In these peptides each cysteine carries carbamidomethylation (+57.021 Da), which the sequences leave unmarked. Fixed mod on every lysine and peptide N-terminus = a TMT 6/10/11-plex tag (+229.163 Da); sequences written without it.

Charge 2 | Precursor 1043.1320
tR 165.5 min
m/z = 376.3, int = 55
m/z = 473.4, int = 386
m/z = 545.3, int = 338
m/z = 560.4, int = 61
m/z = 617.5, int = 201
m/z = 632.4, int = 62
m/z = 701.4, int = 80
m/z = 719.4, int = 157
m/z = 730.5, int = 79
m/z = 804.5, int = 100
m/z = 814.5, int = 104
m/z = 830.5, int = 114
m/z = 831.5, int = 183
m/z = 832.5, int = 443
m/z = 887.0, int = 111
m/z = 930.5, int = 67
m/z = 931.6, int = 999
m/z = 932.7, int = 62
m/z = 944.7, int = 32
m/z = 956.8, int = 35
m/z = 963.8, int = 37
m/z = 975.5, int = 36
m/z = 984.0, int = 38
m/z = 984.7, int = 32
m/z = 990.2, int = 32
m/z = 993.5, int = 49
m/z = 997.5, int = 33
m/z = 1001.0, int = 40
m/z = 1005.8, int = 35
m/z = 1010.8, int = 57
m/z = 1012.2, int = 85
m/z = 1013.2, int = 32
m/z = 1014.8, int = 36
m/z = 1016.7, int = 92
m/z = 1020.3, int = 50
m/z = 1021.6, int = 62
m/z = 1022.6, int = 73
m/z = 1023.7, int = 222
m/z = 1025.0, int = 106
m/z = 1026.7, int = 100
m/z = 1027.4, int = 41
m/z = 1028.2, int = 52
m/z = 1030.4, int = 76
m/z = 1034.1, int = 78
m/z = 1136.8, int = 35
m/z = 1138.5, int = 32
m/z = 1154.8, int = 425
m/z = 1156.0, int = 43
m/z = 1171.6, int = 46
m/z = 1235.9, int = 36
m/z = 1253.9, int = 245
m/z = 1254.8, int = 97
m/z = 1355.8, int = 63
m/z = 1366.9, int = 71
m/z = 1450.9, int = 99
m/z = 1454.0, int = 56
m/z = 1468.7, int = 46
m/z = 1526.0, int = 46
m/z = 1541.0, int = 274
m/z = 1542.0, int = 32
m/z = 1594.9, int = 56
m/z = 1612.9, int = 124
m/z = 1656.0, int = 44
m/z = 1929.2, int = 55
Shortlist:
1. SIDSSIVLPLTLGSPK (0.99)
Mass error: -0.2 ppm | Backbone bonds with an ion: 13 of 15 | Measured neutral mass: 2084.249 Da | Residues whose order the peaks leave open: S1-I2, L8-P9
Annotation:
mz,ion
376.3,y(1)
473.4,y(2)
545.3,b(3)
560.4,y(3)
617.5,y(4)
632.4,b(4)
701.4,b(5)-H2O
719.4,b(5)
730.5,y(5)
804.5,a(6)
814.5,b(6)-H2O or y(6)-NH3
831.5,y(6)
832.5,b(6)
931.6,b(7)
932.7,b(7) isotope
944.7,y(7)
1016.7,a(8)
1023.7,y(8)-H2O
1026.7,b(8)-H2O
1034.1,p-H2O++
1136.8,y(9)-H2O
1154.8,y(9)
1235.9,y(10)-H2O
1253.9,y(10)
1355.8,b(11)
1366.9,y(11)
1450.9,b(12)-H2O
1454.0,y(12)
1526.0,b(13)
1541.0,y(13)
1542.0,y(13) isotope
1594.9,b(14)-H2O
1612.9,b(14)
1656.0,y(14)

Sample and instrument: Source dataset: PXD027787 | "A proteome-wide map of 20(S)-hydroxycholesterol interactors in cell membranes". Organism: Mus musculus. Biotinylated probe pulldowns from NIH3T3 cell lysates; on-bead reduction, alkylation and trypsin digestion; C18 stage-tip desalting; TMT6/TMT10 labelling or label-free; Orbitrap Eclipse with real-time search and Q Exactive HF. The sample: strain: NIH3T3; material: cell lysate; extract: biotinylated 20(S)-hydroxycholesterol probe pulldown; method: TMT6plex labelling, real-time search. enzyme=trypsin. Note that fragmentation was by CID. Fragments were measured at unit resolution, so match them within 0.5 m/z.